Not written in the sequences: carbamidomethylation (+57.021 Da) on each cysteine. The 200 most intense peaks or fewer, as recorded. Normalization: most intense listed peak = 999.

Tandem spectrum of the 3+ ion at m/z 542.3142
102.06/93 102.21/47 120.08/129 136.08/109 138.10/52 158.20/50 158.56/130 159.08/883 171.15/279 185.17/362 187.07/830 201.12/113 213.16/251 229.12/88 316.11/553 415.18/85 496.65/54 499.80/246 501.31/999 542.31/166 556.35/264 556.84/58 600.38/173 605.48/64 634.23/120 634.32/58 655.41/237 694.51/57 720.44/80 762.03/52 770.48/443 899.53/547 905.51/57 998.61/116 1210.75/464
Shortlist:
1. DAEVVLVEGLVPTRK: 99%
Modified residues: none
Theoretical neutral mass: 1623.9196 Da
Explained intensity: 81%
Bond coverage: 9 of 14
Residues whose order the peaks leave open: D1-A2, G9-L10, P12-K15
Fragment matches: 102.06 Imm-E, 159.08 a2, 185.17 internal VL-CO, 187.07 b2, 201.12 internal EV-CO, 213.16 internal VL, 229.12 internal EV, 316.11 b3, 415.18 b4, 499.80 y9^2+, 501.31 y4, 556.35 y10^2+, 600.38 y5, 655.41 y12^2+, 770.48 y7, 899.53 y8, 998.61 y9, 1210.75 y11

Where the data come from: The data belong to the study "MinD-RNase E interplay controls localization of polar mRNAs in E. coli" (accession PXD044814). Sampled organism(s): Escherichia coli. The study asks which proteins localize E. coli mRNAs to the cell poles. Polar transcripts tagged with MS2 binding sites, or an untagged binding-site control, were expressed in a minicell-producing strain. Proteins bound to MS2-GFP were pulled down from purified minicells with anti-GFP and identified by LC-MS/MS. Minicells purified and lysed; anti-GFP pull-down of MS2-GFP-bound mRNA-protein complexes; on-bead trypsin digestion, C18 stage tips; nano-UPLC (Easy-nLC1000) 240-min gradient on Q Exactive Plus, HCD; MaxQuant/Perseus analysis. The sample: strain: chi1488 (minicell-producing); material: minicells (cell poles); extract: anti-GFP pull-down of MS2-GFP-bound RNA, on-bead tryptic digest. Enzyme used for proteolysis: trypsin. Instrument = Q Exactive Plus. Note that fragments of known charge are reported as if singly charged.